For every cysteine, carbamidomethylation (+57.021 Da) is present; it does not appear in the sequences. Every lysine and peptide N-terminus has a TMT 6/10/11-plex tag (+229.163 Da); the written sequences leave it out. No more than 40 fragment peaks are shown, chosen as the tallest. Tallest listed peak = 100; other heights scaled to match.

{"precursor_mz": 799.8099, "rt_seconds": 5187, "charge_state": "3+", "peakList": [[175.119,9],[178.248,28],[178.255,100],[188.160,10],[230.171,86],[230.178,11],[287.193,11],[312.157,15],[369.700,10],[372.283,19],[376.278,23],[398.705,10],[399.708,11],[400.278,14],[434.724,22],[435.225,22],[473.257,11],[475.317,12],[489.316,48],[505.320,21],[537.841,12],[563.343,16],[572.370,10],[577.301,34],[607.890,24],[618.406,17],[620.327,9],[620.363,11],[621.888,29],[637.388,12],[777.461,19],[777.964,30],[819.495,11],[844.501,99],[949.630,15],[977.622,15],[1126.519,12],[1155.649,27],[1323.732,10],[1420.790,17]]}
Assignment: GLYGKPPAPVDPEIQ(+0.98)K [near certain]
Calculated mass: 2396.3924 Da
Explained intensity: 64%
Bonds covered: 11 of 15
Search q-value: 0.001
From protein: Acetyl-CoA carboxylase, biotin carboxyl carrier protein (Dhaf_3508, B8FQ65)
Position in protein: 371-386
Order not shown by the fragments: P7-A8, P9-D11, P12-E13
Peak assignments: {"230.17": "cleaved tag", "287.19": "b1", "312.16": "internal-PVD", "372.28": "a2", "376.28": "y1", "400.28": "b2", "489.32": "b5++", "505.32": "y2", "537.84": "b6++", "563.34": "b3", "577.30": "internal-PPAPVD", "618.41": "y3", "620.36": "b4", "621.89": "b8++", "777.46": "b11++", "777.96": "b11++ 13C", "844.50": "y5", "949.63": "a5", "977.62": "b5", "1155.65": "y8", "1323.73": "y10", "1420.79": "y11"}

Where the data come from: organism=Desulfitobacterium hafniense DCB-2. Recorded for this sample: strain: DCB-2; material: cells; extract: OFF-Gel peptide fraction; fraction: 03. The protease here was trypsin. Which instrument and fragmentation? Orbitrap Fusion Lumos and HCD.